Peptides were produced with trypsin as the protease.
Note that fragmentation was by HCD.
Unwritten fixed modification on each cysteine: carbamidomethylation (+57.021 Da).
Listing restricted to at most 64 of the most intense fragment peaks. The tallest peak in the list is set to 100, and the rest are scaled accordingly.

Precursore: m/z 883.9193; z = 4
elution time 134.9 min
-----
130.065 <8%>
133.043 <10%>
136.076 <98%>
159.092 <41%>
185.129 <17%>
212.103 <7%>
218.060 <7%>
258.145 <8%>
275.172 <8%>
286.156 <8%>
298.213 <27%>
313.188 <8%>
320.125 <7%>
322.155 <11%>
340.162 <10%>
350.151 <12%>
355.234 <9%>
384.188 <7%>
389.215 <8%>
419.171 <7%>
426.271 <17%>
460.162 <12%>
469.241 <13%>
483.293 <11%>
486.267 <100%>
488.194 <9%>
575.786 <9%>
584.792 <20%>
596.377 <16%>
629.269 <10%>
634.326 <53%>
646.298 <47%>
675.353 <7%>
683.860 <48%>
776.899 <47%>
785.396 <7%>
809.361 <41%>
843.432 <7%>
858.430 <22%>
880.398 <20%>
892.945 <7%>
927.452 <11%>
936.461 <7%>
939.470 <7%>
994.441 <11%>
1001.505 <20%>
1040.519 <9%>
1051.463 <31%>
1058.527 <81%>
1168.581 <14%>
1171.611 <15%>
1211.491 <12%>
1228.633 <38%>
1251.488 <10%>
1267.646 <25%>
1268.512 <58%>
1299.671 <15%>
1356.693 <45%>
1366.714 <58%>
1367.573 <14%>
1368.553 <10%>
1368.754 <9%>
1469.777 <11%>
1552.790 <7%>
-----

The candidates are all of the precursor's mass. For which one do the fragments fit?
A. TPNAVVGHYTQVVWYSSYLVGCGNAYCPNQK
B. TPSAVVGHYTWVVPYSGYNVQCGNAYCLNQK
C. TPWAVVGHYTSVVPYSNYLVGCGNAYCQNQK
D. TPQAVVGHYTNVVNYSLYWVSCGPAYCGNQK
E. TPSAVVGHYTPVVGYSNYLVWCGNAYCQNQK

A, TPNAVVGHYTQVVWYSSYLVGCGNAYCPNQK.

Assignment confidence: near certain, 99%
Fragment matches:
* 275.172 = y2+
* 389.215 = y3+
* 486.267 = y4+
* 646.298 = y5+
* 809.361 = y6+
* 880.398 = y7+
* 994.441 = y8+
* 1051.463 = y9+
* 1211.491 = y10+
* 1268.512 = y11+
* 1367.573 = y12+
* 384.188 = b4+
* 939.470 = b9+
* 1040.519 = b10+
* 1168.581 = b11+
* 584.792 = b11++
* 1267.646 = b12+
* 634.326 = b12++
* 1366.714 = b13+
* 683.860 = b13++
* 1552.790 = b14+
* 776.899 = b14++
* 858.430 = b15++
* 258.145 = y2-NH3+
* 469.241 = y4-NH3+
* 629.269 = y5-NH3+
* 1251.488 = y11-NH3+
* 575.786 = b11-H2O++
* 675.353 = b13-NH3++
* 892.945 = b16-H2O++
* 936.461 = b17-H2O++
* 212.103 = internal PN
* 218.060 = internal GC
* 286.156 = internal VW
* 322.155 = internal WY-CO
* 340.162 = internal PNQ
* 350.151 = internal WY
* 133.043 = Imm-C(cam)
* 136.076 = Imm-Y
* 159.092 = Imm-W